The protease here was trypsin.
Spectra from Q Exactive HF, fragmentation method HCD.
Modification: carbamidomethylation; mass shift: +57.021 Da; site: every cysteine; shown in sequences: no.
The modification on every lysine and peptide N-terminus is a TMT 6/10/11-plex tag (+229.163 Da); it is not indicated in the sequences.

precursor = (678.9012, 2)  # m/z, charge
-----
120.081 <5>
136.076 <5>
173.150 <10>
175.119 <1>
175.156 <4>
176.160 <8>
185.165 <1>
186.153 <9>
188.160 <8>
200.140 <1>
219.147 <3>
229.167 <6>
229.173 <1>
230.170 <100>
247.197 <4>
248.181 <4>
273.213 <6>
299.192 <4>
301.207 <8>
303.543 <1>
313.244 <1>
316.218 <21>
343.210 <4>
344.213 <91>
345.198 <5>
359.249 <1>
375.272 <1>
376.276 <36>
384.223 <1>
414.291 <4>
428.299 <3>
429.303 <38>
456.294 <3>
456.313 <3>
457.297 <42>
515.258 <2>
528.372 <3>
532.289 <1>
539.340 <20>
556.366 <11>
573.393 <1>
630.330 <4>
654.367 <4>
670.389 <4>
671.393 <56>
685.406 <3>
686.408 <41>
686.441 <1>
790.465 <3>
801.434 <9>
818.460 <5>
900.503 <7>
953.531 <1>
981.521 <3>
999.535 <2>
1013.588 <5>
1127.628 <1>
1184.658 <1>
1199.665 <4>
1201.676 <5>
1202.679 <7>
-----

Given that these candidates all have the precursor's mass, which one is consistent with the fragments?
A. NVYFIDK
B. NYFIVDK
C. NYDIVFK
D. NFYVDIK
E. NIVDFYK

(E)
Matched b and y ion counts: 4 for A, 4 for B, 4 for C, 4 for D and 12 for E.

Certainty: 0.99
Fragment annotation: 230.170 = intact tag | 344.213 = b1 | 671.393 = b4 | 457.297 = b2 | 686.408 = y3 | 429.303 = a2 | 376.276 = y1 | 316.218 = a1 | 539.340 = y2 | 556.366 = b3 | 801.434 = y4 | 900.503 = y5 | 136.076 = imm. Y | 818.460 = b5 | 120.081 = imm. F | 1013.588 = y6 | 670.389 = prec-NH3(2+) | 654.367 = b4-NH3 | 981.521 = b6 | 528.372 = a3 | 790.465 = a5 | 953.531 = a6 | 359.249 = y1-NH3